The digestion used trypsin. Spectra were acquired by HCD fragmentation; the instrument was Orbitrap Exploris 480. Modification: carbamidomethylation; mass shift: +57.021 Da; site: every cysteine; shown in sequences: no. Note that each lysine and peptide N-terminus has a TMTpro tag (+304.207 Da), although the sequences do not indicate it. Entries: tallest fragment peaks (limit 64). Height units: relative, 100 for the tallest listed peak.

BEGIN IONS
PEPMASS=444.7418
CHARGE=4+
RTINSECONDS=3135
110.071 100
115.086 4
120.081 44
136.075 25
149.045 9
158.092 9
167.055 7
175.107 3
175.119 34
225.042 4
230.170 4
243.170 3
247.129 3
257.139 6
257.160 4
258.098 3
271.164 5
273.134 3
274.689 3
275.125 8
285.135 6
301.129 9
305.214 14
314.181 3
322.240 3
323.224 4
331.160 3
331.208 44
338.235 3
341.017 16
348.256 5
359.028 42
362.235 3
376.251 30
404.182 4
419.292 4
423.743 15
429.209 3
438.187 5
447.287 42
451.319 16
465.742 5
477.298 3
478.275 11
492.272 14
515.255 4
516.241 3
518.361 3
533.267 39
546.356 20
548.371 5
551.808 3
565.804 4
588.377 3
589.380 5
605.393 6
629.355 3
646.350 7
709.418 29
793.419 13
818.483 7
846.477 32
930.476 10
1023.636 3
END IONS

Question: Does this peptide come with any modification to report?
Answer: No.

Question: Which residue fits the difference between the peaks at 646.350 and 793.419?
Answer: Delta = 147.069; match: phenylalanine (F) (residue mass 147.068).

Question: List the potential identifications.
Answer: AAVYHHFISDGVR
P(correct): 99%

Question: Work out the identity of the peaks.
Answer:
| m/z | ion |
|---|---|
| 175.119 | y1 +R |
| 331.208 | y3 +GV |
| 533.267 | y5 +SD |
| 646.350 | y6 +I |
| 793.419 | y7 +F |
| 930.476 | y8 +H |
| 465.742 | y8++ |
| 376.251 | b1 +A |
| 447.287 | b2 +A |
| 546.356 | b3 +V |
| 709.418 | b4 +Y |
| 846.477 | b5 +H |
| 423.743 | b5++ |
| 492.272 | b6++ +H |
| 565.804 | b7++ +F |
| 158.092 | y1-NH3 |
| 257.160 | y2-NH3 |
| 314.181 | y3-NH3 |
| 429.209 | y4-NH3 |
| 515.255 | y5-H2O |
| 516.241 | y5-NH3 |
| 348.256 | a1 |
| 419.292 | a2 |
| 518.361 | a3 |
| 818.483 | a5 |
| 247.129 | int. HH-CO |
| 257.139 | int. HF-CO |
| 273.134 | int. YH-CO |
| 275.125 | int. HH |
| 285.135 | int. HF |
| 301.129 | int. YH |
| 438.187 | int. YHH |
| 110.071 | Imm-H |
| 120.081 | Imm-F |
| 136.075 | Imm-Y |
| 305.214 | tag ion |

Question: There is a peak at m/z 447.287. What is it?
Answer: m/z 447.287 is b2: the first 2 residues (AA), charge 1+.

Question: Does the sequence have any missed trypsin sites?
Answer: None present.

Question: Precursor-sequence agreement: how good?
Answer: The deviation from the calculated m/z of 444.7433 is -3.3 ppm.

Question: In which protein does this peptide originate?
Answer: Complement C3 (C3, P01024), residues 914 to 926.